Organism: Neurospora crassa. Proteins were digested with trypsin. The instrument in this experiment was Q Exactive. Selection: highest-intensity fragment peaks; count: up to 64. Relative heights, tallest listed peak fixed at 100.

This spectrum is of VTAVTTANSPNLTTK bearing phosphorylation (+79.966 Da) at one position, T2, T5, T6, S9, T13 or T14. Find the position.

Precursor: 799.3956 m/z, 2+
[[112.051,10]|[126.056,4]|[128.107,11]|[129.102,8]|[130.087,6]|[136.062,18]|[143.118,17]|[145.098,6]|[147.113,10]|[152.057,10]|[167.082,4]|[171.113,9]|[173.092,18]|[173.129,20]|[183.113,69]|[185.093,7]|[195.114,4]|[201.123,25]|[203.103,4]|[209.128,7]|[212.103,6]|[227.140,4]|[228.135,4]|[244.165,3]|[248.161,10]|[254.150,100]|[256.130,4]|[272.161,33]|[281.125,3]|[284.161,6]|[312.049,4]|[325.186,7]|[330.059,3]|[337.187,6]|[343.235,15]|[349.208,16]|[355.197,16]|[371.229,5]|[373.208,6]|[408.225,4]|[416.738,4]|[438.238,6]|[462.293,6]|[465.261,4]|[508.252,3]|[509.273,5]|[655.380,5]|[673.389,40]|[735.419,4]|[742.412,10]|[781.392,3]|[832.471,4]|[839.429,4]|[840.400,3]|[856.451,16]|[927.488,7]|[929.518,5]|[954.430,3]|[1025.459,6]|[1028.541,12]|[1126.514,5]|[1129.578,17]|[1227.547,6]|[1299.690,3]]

It is S9, and not T6, that fits y8 at 954.430 and y9 at 1025.459. S9, not T5, is consistent with y8 at 954.430, y9 at 1025.459 and y10 at 1126.514. y3 at 349.208, y4 at 462.293 and y6 at 673.389 can be matched with the modification on S9, but not with it on T13. Modification site S9, peptide VTAVTTANS[+79.9663]PNLTTK.

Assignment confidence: 0.99
Matched peaks: y1-H2O 129.102 | y1-NH3 130.087 | int AV-CO 143.118 | int TA-CO 145.098 | y1 147.113 | int AV 171.113 | int TA 173.092 | a2 173.129 | b2-H2O 183.113 | int TT-H2O 185.093 | b2 201.123 | int TT 203.103 | int PN 212.103 | int NL 228.135 | a3 244.165 | y2 248.161 | b3-H2O 254.150 | b3 272.161 | int PNL 325.186 | a4 343.235 | y3 349.208 | b4 371.229 | int TAVT 373.208 | y4 462.293 | y6-H2O 655.380 | y6 673.389 | y7-H3PO4 742.412 | y8-H3PO4 856.451 | y9-H3PO4 927.488 | y8 954.430 | y9 1025.459 | y10-H3PO4 1028.541 | y10 1126.514 | y11-H3PO4 1129.578 | y13-H3PO4 1299.690